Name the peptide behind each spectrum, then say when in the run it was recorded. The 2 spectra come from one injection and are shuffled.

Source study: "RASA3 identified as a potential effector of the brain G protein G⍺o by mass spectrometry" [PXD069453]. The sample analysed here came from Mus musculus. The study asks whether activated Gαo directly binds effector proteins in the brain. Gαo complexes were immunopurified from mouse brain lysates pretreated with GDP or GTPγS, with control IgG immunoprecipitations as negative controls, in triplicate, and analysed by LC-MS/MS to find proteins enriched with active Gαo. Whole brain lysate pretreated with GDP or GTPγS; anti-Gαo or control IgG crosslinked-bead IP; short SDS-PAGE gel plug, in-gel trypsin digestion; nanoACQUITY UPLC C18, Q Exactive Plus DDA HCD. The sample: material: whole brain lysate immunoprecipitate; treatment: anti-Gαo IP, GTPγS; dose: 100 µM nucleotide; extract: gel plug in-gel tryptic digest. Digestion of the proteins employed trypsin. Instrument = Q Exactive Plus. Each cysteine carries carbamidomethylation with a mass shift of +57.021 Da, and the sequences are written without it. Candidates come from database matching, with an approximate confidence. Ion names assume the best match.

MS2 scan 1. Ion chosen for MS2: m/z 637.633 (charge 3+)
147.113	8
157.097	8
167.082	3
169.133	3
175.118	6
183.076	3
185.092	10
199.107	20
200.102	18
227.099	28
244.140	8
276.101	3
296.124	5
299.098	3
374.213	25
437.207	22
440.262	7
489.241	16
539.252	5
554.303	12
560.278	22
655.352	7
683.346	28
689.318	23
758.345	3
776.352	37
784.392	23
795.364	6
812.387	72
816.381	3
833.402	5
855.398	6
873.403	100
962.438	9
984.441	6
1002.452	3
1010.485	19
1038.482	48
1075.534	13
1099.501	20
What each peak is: 175.118 = y(1) +R, 374.213 = y(4) +AAG, 489.241 = y(5) +D, 560.278 = y(6) +A, 689.318 = y(7) +E, 776.352 = y(8) +S, 873.403 = y(9) +P, 437.207 = y(9) 2+, 1002.452 = y(10) +E, 1099.501 = y(11) +P, 244.140 = b(2) +SR, 440.262 = b(4) +PV, 554.303 = b(5) +N, 683.346 = b(6) +E, 812.387 = b(7) +E, 1038.482 = b(9) +PE, 758.345 = y(8)-H2O, 855.398 = y(9)-H2O, 984.441 = y(10)-H2O, 795.364 = b(7)-NH3, 655.352 = a(6), 784.392 = a(7), 1010.485 = a(9), 157.097 = PS-CO internal, 167.082 = PS-H2O internal, 185.092 = PS internal, 200.102 = AAG internal
Possible identities: {"SRPVNEEPEPSEADAAGR": "99%"}
Retention time: 44.0 min

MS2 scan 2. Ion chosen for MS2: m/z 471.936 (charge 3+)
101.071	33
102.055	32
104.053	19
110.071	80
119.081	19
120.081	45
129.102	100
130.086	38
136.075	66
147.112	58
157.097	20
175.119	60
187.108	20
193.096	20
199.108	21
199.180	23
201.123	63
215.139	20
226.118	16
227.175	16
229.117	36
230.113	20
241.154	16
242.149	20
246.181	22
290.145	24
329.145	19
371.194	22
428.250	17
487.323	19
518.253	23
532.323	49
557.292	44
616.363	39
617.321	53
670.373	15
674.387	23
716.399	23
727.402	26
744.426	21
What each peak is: 147.112 = y(1) +K, 246.181 = y(2) +V, 487.323 = y(4) +LQ, 616.363 = y(5) +E, 744.426 = y(6) +Q, 428.250 = b(4), 557.292 = b(5) +Q(+0.98), 670.373 = b(6) +L, 129.102 = y(1)-H2O, 130.086 = y(1)-NH3, 727.402 = y(6)-NH3, 371.194 = Q(+0.98)LQ internal, 101.071 = imm. Q, 102.055 = imm. E
Possible identities: {"KVEAQ(+0.98)LQELQVK": "98%"}
Retention time: 81.4 min